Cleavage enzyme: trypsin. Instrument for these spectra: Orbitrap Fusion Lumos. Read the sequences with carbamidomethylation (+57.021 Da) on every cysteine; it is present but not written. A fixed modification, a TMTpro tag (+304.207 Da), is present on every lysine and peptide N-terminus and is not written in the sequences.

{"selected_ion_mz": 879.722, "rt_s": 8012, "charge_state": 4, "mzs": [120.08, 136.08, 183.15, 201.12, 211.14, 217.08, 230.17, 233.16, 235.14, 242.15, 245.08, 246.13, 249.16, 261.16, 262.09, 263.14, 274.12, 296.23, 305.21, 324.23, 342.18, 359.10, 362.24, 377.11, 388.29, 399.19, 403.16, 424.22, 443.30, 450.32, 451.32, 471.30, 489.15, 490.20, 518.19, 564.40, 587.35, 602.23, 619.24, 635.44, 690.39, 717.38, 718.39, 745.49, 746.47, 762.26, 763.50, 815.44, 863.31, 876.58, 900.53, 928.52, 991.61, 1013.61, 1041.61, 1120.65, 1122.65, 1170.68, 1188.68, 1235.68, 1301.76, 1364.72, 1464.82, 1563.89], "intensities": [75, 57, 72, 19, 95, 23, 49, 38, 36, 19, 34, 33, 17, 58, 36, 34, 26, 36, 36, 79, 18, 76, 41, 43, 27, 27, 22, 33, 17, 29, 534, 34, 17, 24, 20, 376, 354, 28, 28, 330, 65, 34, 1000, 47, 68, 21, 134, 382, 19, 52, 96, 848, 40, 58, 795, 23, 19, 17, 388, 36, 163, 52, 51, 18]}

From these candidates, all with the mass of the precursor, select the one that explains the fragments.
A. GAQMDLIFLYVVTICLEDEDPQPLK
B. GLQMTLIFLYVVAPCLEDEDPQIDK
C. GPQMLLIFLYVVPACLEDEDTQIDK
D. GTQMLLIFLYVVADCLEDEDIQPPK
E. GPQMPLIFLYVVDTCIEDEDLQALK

E fits best. The counts of b and y ions that match are 3 for A, 2 for B, 4 for C, 2 for D and 19 for E.

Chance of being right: 99%
Fragment annotation:
120.08 → imm F
136.08 → imm Y
183.15 → internal PL-CO
211.14 → internal PL
217.08 → internal DT
233.16 → internal IF-CO
235.14 → internal YV-CO
242.15 → internal LQ
245.08 → internal ED
246.13 → internal CI-CO
261.16 → internal IF
262.09 → internal TC
263.14 → internal YV
274.12 → internal CI
305.21 → cleaved tag
324.23 → internal PLI
342.18 → internal MPL
359.10 → internal DTC-H2O
362.24 → b1
377.11 → internal DTC
403.16 → internal CIE
424.22 → internal FLY
451.32 → y1
471.30 → internal PLIF
489.15 → internal EDED
490.20 → internal DTCI
518.19 → internal CIED
564.40 → y2
587.35 → b3
635.44 → y3
690.39 → a4
718.39 → b4
745.49 → y4-H2O
746.47 → y4-NH3
763.50 → y4
815.44 → b5
876.58 → y5
900.53 → a6
928.52 → b6
991.61 → y6
1013.61 → a7
1041.61 → b7
1120.65 → y7
1188.68 → b8
1235.68 → y8
1301.76 → b9
1364.72 → y9
1464.82 → b10
1563.89 → b11